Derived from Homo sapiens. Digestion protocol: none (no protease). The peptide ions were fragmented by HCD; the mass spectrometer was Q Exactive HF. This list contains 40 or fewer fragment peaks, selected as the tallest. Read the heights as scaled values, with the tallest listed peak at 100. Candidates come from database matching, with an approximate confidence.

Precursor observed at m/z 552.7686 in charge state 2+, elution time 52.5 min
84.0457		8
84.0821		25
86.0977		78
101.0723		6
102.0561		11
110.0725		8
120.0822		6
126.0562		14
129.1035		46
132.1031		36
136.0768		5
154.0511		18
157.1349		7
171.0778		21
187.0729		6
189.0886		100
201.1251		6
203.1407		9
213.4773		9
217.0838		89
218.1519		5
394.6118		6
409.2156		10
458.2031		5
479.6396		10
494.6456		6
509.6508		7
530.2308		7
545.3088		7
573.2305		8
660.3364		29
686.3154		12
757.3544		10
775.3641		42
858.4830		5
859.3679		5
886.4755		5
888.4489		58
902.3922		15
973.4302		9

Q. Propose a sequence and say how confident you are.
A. SELDDRADAL (almost certain)

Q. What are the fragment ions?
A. 84.0457 is immonium E-18, 86.0977 is immonium L/I, 102.0561 is immonium E, 132.1031 is y1, 187.0729 is int. AD, 189.0886 is a2, 203.1407 is y2, 217.0838 is b2, 458.2031 is int. DDRA, 545.3088 is y5, 660.3364 is y6, 757.3544 is y7-18, 775.3641 is y7, 888.4489 is y8, 902.3922 is b8, 973.4302 is b9

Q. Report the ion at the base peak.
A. The ion observed at m/z 189.0886 is a2. It represents the first 2 residues (SE), charge 1+, minus CO.

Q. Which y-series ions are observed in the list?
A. y1, y2, y5, y6, y7 and y8.

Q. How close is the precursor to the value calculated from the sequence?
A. Error in ppm: +11.9 (calculated m/z 552.7620).

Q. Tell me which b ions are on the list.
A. b2, b8 and b9.